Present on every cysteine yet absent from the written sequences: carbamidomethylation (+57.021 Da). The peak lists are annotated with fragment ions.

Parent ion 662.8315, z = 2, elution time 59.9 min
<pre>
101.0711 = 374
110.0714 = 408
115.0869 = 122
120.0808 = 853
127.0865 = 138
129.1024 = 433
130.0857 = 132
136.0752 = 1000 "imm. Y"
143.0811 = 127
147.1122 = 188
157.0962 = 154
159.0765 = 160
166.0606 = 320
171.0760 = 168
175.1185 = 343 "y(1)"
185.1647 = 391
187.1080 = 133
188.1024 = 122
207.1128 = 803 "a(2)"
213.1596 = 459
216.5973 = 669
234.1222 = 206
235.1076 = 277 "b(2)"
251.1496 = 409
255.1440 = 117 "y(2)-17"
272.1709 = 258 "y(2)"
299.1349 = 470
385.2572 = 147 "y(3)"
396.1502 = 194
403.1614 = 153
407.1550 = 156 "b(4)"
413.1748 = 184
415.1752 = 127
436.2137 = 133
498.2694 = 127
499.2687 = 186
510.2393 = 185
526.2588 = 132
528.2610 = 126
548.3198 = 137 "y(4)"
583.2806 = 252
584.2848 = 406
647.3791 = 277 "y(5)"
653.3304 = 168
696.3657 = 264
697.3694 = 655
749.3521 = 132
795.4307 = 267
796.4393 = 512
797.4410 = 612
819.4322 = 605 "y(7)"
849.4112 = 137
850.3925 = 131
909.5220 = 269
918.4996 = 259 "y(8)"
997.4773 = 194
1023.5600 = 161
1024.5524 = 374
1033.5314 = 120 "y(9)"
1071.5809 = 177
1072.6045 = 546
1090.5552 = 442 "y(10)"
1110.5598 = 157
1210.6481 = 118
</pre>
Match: AYGDVGDVYIPR
How sure: almost certain
Competing matches: -
Molecular formula: C60H89N15O19; Calculated monoisotopic mass: 1323.6459 Da; Explained intensity: 27%; Bond coverage: 9 of 11; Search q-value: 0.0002; Precursor neutral mass: 1323.648 Da

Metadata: Proteins were digested with trypsin. For these measurements the instrument was Q Exactive HF-X and fragmentation was done by HCD.